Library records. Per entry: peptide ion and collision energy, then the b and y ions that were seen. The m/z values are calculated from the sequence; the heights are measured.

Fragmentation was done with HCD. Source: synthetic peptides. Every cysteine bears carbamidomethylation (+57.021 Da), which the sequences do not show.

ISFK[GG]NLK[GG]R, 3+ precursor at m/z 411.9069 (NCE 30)
{175.119, 44.0} y1
{201.123, 20.0} b2
{417.257, 49.0} y2
{443.764, 38.0} y5++
{517.299, 26.0} y6++
{530.341, 41.0} y3
{560.815, 33.0} y7++
{590.330, 4.0} b4
{644.384, 100.0} y4
{704.373, 5.0} b5
{817.457, 2.0} b6
{886.522, 31.0} y5

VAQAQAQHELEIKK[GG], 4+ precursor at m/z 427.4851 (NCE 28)
{171.113, 53.0} b2
{261.156, 29.0} y1
{299.171, 12.0} b3
{370.208, 8.0} b4
{389.251, 22.0} y2
{482.928, 9.0} b13+++
{498.267, 3.0} b5
{502.335, 17.0} y3
{505.785, 24.0} y7++
{512.943, 3.0} y12+++
{569.304, 2.0} b6
{569.814, 5.0} y8++
{605.333, 47.0} y9++
{631.377, 17.0} y4
{669.362, 17.0} y10++
{704.881, 100.0} y11++
{744.461, 18.0} y5
{768.910, 3.0} y12++
{873.504, 14.0} y6
{1010.563, 8.0} y7

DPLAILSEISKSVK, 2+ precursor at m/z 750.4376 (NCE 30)
{147.113, 12.0} y1
{213.087, 14.0} b2
{246.181, 3.0} y2
{326.171, 51.0} b3
{333.213, 10.0} y3
{397.208, 100.0} b4
{461.308, 5.0} y4
{510.292, 51.0} b5
{548.340, 12.0} y5
{552.337, 4.0} y10++
{587.856, 11.0} y11++
{623.376, 24.0} b6
{644.398, 9.0} y12++
{661.424, 12.0} y6
{692.924, 47.0} y13++
{710.408, 5.0} b7
{790.467, 17.0} y7
{839.451, 4.0} b8
{877.499, 65.0} y8
{952.535, 4.0} b9
{990.583, 84.0} y9
{1039.567, 3.0} b10
{1103.667, 59.0} y10
{1174.704, 37.0} y11
{1254.694, 2.0} b12
{1287.788, 6.0} y12
{1353.762, 2.0} b13

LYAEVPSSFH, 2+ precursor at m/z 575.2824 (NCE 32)
{156.077, 25.0} y1
{277.155, 37.0} b2
{287.635, 4.0} y5++
{303.145, 11.0} y2
{348.192, 12.0} b3
{390.177, 11.0} y3
{437.209, 2.0} y8++
{477.234, 9.0} b4
{574.262, 100.0} y5
{673.330, 23.0} y6
{802.373, 11.0} y7
{873.410, 42.0} y8
{1036.473, 5.0} y9

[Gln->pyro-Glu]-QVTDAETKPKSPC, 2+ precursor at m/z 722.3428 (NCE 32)
{179.048, 2.0} y1
{211.108, 9.0} b2
{276.101, 16.0} y2
{312.155, 24.0} b3
{427.182, 100.0} b4
{498.219, 60.0} b5
{509.255, 20.0} y9++
{566.769, 14.0} y10++
{588.281, 6.0} y5
{617.293, 19.0} y11++
{627.262, 17.0} b6
{716.376, 2.0} y6
{817.424, 43.0} y7
{946.466, 23.0} y8
{1017.503, 10.0} y9
{1132.530, 8.0} y10

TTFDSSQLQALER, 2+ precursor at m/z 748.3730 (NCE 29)
{203.103, 51.0} b2
{304.162, 24.0} y2
{417.246, 21.0} y3
{465.198, 16.0} b4
{488.283, 52.0} y4
{552.230, 5.0} b5
{616.341, 58.0} y5
{647.325, 15.0} y11++
{729.425, 68.0} y6
{857.484, 34.0} y7
{880.405, 5.0} b8
{944.516, 61.0} y8
{1031.548, 80.0} y9
{1146.575, 100.0} y10
{1293.643, 74.0} y11

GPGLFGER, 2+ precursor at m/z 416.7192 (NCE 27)
{155.081, 21.0} b2
{175.119, 7.0} y1
{212.103, 29.0} b3
{304.162, 1.0} y2
{325.187, 9.0} b4
{361.183, 27.0} y3
{388.208, 33.0} y7++
{472.255, 2.0} b5
{508.251, 100.0} y4
{621.336, 17.0} y5
{678.357, 84.0} y6